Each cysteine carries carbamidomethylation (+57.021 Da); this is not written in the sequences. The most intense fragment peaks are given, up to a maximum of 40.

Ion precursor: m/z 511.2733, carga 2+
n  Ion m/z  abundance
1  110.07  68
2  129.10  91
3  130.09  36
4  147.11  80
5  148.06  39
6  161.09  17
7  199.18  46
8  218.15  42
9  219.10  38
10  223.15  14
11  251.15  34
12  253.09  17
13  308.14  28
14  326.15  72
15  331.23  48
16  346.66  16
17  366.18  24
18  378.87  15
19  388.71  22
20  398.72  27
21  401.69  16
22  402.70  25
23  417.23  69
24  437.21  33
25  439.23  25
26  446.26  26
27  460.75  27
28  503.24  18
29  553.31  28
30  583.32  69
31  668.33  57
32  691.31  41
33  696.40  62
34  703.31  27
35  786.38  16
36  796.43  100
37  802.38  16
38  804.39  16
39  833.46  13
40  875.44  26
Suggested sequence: TSHIHDLAK
P(correct): 99%
Calculated monoisotopic mass: 1020.5352 Da; Error: -3.1 ppm; From protein: Quinol:cytochrome C oxidoreductase (Fjoh_1639, A5FJE2); Position in protein: 312-320; Organism: Flavobacterium johnsoniae; Measured neutral mass: 1020.532 Da; Peptide ends: one end was not made by the enzyme; Residues whose order the peaks leave open: none
Fragment assignments: 110.07 is imm H; 129.10 is y1-H2O+; 130.09 is y1-NH3+; 147.11 is y1+; 161.09 is a2+; 218.15 is y2+; 223.15 is int HI-CO; 251.15 is int HI; 253.09 is int HD; 308.14 is b3-H2O+; 326.15 is b3+; 331.23 is y3+; 366.18 is int IHD; 402.70 is b7++; 417.23 is y7++; 437.21 is int HDLA; 439.23 is b4+; 446.26 is y4+; 460.75 is y8++; 503.24 is int HIHD; 583.32 is y5+; 691.31 is b6+; 696.40 is y6+; 786.38 is b7-H2O+; 804.39 is b7+; 833.46 is y7+; 875.44 is b8+

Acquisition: Material from Flavobacterium johnsoniae UW101 was analysed. The enzyme used for digestion was trypsin. Instrument: Orbitrap Fusion Lumos.